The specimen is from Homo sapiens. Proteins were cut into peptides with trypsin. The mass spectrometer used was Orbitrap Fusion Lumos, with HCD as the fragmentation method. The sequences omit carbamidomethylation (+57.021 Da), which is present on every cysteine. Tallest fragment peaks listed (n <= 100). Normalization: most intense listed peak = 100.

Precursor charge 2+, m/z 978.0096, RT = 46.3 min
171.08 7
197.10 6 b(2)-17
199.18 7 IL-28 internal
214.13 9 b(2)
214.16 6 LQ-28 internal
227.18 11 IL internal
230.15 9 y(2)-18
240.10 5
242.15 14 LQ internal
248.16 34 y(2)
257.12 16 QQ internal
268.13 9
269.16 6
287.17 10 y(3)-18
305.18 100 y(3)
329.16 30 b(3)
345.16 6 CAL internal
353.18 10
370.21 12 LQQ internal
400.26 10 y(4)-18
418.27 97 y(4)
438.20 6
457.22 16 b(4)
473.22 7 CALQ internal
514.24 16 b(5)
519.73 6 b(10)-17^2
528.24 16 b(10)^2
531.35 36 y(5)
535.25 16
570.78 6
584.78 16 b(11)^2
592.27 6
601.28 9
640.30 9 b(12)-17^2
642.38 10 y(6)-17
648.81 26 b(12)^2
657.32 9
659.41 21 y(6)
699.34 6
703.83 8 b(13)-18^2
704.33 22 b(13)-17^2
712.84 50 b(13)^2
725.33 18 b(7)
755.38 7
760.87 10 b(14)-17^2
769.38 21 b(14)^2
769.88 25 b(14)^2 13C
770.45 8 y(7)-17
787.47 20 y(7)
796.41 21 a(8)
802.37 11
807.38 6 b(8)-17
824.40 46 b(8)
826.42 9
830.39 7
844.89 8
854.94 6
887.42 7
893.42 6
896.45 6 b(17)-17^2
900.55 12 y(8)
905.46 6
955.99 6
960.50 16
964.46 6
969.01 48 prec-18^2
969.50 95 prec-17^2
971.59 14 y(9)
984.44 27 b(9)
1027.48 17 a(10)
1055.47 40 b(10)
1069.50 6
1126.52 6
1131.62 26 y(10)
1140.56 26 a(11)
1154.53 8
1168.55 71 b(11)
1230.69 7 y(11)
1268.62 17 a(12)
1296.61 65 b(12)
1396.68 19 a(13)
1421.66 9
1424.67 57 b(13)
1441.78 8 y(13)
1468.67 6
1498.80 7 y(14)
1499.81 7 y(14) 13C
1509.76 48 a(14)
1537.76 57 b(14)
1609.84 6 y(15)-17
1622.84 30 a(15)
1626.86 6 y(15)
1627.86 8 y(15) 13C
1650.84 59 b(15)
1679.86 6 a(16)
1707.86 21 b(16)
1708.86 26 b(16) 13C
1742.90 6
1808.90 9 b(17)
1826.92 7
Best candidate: GRDQGPNVCALQQILGTK (prob. 0.99)
Modifications: only the fixed ones | Elemental formula: C81H139N27O27S | Cleavages seen: 15 of 17 | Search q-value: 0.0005